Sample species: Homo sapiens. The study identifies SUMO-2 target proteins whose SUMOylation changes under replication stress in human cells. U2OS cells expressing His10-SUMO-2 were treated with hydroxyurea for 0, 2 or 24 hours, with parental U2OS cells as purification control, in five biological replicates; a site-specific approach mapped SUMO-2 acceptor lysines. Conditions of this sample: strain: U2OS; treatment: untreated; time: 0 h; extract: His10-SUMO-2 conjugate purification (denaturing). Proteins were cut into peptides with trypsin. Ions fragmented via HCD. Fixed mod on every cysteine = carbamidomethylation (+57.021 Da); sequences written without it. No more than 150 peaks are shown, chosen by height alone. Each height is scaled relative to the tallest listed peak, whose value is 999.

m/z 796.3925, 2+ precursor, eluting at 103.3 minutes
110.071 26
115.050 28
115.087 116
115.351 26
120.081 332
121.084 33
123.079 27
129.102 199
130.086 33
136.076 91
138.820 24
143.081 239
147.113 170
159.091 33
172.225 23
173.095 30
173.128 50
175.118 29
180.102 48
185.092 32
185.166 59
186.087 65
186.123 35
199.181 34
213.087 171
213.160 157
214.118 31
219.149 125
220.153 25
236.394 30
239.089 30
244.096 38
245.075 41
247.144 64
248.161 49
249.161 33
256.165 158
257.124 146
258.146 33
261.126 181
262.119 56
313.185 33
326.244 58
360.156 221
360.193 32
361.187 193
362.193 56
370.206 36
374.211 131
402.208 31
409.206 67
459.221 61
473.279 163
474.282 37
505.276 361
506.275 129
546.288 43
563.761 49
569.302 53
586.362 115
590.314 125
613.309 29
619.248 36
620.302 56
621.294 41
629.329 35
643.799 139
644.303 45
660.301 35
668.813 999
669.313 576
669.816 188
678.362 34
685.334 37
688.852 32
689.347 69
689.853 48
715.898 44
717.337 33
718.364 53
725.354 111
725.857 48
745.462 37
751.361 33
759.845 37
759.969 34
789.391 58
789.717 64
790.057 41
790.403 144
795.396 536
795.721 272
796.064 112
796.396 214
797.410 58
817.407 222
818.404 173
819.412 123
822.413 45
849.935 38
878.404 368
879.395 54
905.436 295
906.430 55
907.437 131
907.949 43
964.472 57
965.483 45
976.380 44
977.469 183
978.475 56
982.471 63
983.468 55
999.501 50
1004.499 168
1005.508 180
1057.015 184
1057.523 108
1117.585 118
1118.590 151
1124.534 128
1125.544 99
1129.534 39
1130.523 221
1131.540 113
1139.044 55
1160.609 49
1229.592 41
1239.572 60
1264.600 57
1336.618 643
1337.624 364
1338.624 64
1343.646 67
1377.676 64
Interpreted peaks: 147.113 -> y1 +K, 248.161 -> y2 +T, 590.314 -> y6, 878.404 -> y8 +CQ, 977.469 -> y9 +V, 1124.534 -> y10 +F, 1239.572 -> y11 +D, 1336.618 -> y12 +P, 668.813 -> y12++, 725.354 -> y13++ +I, 143.081 -> b1 +(+43.01)-V, 256.165 -> b2 +I, 129.102 -> y1-H2O, 130.086 -> y1-NH3, 660.301 -> y12-NH3++, 115.087 -> a1, 796.396 -> precursor++, 360.156 -> PDF internal, 459.221 -> PDFV internal, 120.081 -> immonium F, 121.084 -> immonium F iso1, 669.313 -> y12++ iso1, 669.816 -> y12++ iso2, 725.857 -> y13++ iso1, 978.475 -> y9 iso1, 1125.544 -> y10 iso1, 1337.624 -> y12 iso1, 1338.624 -> y12 iso2
Best candidate: (+43.01)-VIPDFVCQGGDITK
Reliability: firm
PTMs: carbamylation on the N-terminus; Calculated monoisotopic mass: 1590.7712 Da; Intensity explained: 40%; Cleavages seen: 9 of 13; Residues whose order the peaks leave open: C7-Q8, G9-I12
Apparently also in the isolation window: VLLM(+15.99)LVDGIDPNFK/2 at m/z 795.43, with 213.160 -> b2, 326.244 -> b3, 473.279 -> b4, 505.276 -> y4, 586.362 -> b5, 620.302 -> y5, 790.403 -> y7, 905.436 -> y8, 1004.499 -> y9, 1117.585 -> y10